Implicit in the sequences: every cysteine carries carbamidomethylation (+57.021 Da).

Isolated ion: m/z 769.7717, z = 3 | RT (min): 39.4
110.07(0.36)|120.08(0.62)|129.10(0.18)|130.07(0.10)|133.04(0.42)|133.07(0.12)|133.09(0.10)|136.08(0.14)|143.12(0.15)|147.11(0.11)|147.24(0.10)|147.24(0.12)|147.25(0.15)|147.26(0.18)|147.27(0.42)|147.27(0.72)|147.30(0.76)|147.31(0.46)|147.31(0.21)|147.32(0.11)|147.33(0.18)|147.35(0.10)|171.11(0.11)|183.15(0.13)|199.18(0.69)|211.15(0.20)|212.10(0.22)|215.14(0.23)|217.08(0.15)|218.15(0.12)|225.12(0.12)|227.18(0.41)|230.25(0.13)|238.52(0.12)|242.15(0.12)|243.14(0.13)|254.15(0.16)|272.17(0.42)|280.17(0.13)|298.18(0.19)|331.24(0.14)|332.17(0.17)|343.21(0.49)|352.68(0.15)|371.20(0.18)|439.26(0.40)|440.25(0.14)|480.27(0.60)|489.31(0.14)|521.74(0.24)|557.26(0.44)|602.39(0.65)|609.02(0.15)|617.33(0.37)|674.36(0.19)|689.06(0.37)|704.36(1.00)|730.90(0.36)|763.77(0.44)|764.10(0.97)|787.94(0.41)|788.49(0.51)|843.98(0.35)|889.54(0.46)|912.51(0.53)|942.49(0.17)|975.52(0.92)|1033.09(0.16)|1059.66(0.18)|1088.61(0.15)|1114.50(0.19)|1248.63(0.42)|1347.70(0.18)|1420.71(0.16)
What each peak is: {"y2 +PR": 272.17, "y3 +A": 343.21, "y4 +H": 480.27, "y5 +H": 617.33, "y6 +S": 704.36, "y6^2": 352.68, "y9 +SAL": 975.52, "y10 +L": 1088.61, "y11 +C": 1248.63, "y12 +V": 1347.70, "y12^2": 674.36, "y13^2 +L": 730.90, "y15^2 +LI": 843.98, "y16^2 +H": 912.51, "y19^2 +GAL": 1033.09, "y19^3": 689.06, "b2 +EI": 243.14, "b4 +GA": 371.20, "b10": 1059.66, "b2-H2O": 225.12, "a2": 215.14, "precursor-H2O^3": 763.77, "int(IG-CO)": 143.12, "int(IG)": 171.11, "int(LI-CO)": 199.18, "int(LI)": 227.18, "int(IGA)": 242.15, "immonium H": 110.07, "immonium C(cam)": 133.04, "precursor-H2O^3 M+1": 764.10}
Putative peptide: EIGALHLILVCLSALSHHAPR
Confidence in the match: 99%
Modifications: only the fixed ones; Cleavages seen: 14 of 20; Observed mass: 2306.293 Da; Termini: one end was not made by the enzyme

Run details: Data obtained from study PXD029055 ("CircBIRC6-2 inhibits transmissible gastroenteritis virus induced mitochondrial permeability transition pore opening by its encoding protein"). organism=Sus scrofa domesticus. Sample conditions: strain: IPEC-J2; material: cells; genotype: overexpression of Flag-BIRC6-236aa; treatment: TGEV infection; dose: 1 MOI; time: 12 h after infection. Digestion protease: trypsin. Fragmentation: HCD; instrument: Orbitrap Fusion Lumos.